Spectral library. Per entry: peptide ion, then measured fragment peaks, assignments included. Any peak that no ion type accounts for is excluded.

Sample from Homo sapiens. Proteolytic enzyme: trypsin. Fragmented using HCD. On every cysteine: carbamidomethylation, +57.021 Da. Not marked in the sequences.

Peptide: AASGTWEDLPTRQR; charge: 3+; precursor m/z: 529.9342
1. m/z 115.087 | rel_int 28 | ion a2
2. m/z 143.082 | rel_int 25 | ion b2
3. m/z 159.092 | rel_int 9 | ion W immonium
4. m/z 175.119 | rel_int 8 | ion y1
5. m/z 329.193 | rel_int 4 | ion y5^2
6. m/z 385.735 | rel_int 57 | ion y6^2
7. m/z 443.253 | rel_int 11 | ion y7^2
8. m/z 507.770 | rel_int 19 | ion y8^2
9. m/z 600.811 | rel_int 31 | ion y9^2
10. m/z 640.353 | rel_int 17 | ion y5-NH3
11. m/z 651.335 | rel_int 13 | ion y10^2
12. m/z 657.384 | rel_int 6 | ion y5
13. m/z 679.844 | rel_int 34 | ion y11^2
14. m/z 714.356 | rel_int 18 | ion y12-H2O^2
15. m/z 723.361 | rel_int 100 | ion y12^2
16. m/z 750.371 | rel_int 4 | ion y13-NH3^2
17. m/z 758.880 | rel_int 15 | ion y13^2
18. m/z 770.464 | rel_int 10 | ion y6
19. m/z 868.467 | rel_int 5 | ion y7-NH3
20. m/z 997.510 | rel_int 5 | ion y8-NH3
Confidence: 0.99

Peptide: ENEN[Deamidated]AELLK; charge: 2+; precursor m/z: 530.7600
1. m/z 129.103 | rel_int 73 | ion y1-H2O
2. m/z 130.087 | rel_int 50 | ion y1-NH3
3. m/z 147.113 | rel_int 100 | ion y1
4. m/z 201.087 | rel_int 18 | ion internal AE
5. m/z 226.083 | rel_int 67 | ion b2-H2O
6. m/z 227.066 | rel_int 17 | ion b2-NH3
7. m/z 244.094 | rel_int 21 | ion b2
8. m/z 260.198 | rel_int 70 | ion y2
9. m/z 373.282 | rel_int 68 | ion y3
10. m/z 470.152 | rel_int 23 | ion b4-H2O
11. m/z 502.327 | rel_int 46 | ion y4
12. m/z 573.364 | rel_int 84 | ion y5
13. m/z 688.390 | rel_int 99 | ion y6
14. m/z 799.418 | rel_int 40 | ion y7-H2O
15. m/z 817.430 | rel_int 75 | ion y7
Confidence: 0.99

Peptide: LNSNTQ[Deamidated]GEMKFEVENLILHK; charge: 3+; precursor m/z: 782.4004
1. m/z 110.072 | rel_int 58 | ion H immonium
2. m/z 120.081 | rel_int 34 | ion F immonium
3. m/z 129.103 | rel_int 100 | ion y1-H2O
4. m/z 130.087 | rel_int 21 | ion y1-NH3
5. m/z 147.113 | rel_int 19 | ion y1
6. m/z 202.083 | rel_int 12 | ion internal NS
7. m/z 211.108 | rel_int 23 | ion b2-NH3
8. m/z 228.135 | rel_int 32 | ion b2
9. m/z 229.119 | rel_int 14 | ion internal EV
10. m/z 251.151 | rel_int 39 | ion internal LH
11. m/z 260.144 | rel_int 14 | ion internal MK
12. m/z 266.162 | rel_int 43 | ion y2-H2O
13. m/z 277.119 | rel_int 13 | ion internal FE
14. m/z 284.172 | rel_int 44 | ion y2
15. m/z 397.257 | rel_int 39 | ion y3
16. m/z 510.341 | rel_int 20 | ion y4
17. m/z 623.422 | rel_int 12 | ion y5
18. m/z 737.471 | rel_int 22 | ion y6
19. m/z 843.958 | rel_int 11 | ion y14^2
20. m/z 866.513 | rel_int 23 | ion y7
21. m/z 958.994 | rel_int 12 | ion y16^2
22. m/z 965.580 | rel_int 29 | ion y8
23. m/z 1059.544 | rel_int 18 | ion y18^2
24. m/z 1094.623 | rel_int 21 | ion y9
25. m/z 1241.700 | rel_int 28 | ion y10
Confidence: 0.85
Runners-up: LNSN[Deamidated]TQGEMKFEVENLILHK, probability 0.10